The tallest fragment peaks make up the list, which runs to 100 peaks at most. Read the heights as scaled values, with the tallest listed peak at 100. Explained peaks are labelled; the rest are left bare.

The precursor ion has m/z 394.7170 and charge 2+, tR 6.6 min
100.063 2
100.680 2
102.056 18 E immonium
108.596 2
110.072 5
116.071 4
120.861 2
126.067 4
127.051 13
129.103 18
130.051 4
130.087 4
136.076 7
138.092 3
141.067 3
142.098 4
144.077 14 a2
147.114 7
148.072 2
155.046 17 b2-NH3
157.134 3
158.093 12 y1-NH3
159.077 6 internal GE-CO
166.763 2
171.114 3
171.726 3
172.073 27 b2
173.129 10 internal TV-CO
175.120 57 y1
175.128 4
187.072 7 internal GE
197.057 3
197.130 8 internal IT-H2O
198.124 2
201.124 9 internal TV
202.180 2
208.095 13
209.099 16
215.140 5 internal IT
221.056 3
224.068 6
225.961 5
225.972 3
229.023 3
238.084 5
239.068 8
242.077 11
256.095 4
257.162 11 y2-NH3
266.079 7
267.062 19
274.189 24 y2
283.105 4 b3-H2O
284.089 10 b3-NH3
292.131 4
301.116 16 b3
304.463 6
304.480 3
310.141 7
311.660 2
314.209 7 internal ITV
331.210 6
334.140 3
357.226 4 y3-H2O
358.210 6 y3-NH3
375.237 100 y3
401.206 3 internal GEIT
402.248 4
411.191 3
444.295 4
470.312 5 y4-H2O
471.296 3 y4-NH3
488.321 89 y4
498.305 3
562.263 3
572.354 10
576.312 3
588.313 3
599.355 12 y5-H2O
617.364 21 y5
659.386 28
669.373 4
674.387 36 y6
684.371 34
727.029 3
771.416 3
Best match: NGEITVR (0.99)
Elemental formula: C32H57N11O12 | Theoretical neutral mass: 787.4188 Da | Mass error: +0.8 ppm | Bond coverage: 6 of 6 | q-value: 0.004 | Observed mass: 787.419 Da

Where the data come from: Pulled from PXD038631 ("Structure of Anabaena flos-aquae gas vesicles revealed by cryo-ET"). Derived from Dolichospermum flos-aquae 04-10. Proteolysis: trypsin. Data were collected with HCD fragmentation on Q Exactive HF.